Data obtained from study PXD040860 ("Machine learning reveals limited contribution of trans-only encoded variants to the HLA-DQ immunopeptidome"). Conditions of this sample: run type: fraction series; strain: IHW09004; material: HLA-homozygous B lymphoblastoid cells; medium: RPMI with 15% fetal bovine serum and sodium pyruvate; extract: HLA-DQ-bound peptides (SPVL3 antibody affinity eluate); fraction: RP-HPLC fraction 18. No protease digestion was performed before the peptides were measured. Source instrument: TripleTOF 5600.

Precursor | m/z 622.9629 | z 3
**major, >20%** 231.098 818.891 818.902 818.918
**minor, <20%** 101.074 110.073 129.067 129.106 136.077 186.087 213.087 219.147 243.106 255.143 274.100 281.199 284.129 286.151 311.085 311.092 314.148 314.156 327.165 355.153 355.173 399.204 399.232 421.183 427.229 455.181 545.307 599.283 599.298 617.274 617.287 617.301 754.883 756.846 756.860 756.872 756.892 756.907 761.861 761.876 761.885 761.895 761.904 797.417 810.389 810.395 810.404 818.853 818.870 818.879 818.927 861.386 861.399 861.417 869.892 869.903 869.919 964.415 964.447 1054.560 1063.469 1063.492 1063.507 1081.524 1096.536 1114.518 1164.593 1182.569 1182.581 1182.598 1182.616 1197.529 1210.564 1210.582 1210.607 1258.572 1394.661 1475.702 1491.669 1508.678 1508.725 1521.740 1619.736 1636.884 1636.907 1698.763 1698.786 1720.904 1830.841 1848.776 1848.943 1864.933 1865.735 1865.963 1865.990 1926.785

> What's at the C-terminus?
Residue: aspartate (D).

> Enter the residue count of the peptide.
The peptide is 18 residues long.

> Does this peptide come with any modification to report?
The answer is no.

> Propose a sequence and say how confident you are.
1. GAGGALFVHRDTPENNPD [firm]

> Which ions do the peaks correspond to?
{"y2+": 231.098, "y16++": 869.903, "b2+": 129.067, "b3+": 186.087, "b4+": 243.106, "b5+": 314.148, "b6+": 427.229, "b9+": 810.404, "b11+": 1081.524, "b12+": 1182.598, "b15++": 761.876, "b16++": 818.891, "y2-H2O+": 213.087, "y16-NH3++": 861.399, "b11-H2O+": 1063.507, "b12-H2O+": 1164.593, "b16-NH3+": 1619.736, "b16-NH3++": 810.389, "a2+": 101.074, "a5+": 286.151, "a6+": 399.232, "parent-NH3+++": 617.287, "internal PENN": 455.181, "immonium H": 110.073}

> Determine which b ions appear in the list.
b2, b3, b4, b5, b6, b9, b11, b12, b15 and b16.

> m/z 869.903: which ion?
Peak at m/z 869.903, assigned y16++: the last 16 residues (GGALFVHRDTPENNPD), charge 2+.

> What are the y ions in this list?
y2 and y16.

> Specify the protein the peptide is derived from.
NADH dehydrogenase [ubiquinone] flavoprotein 2, mitochondrial (NDUFV2, P19404), residues 33 to 50.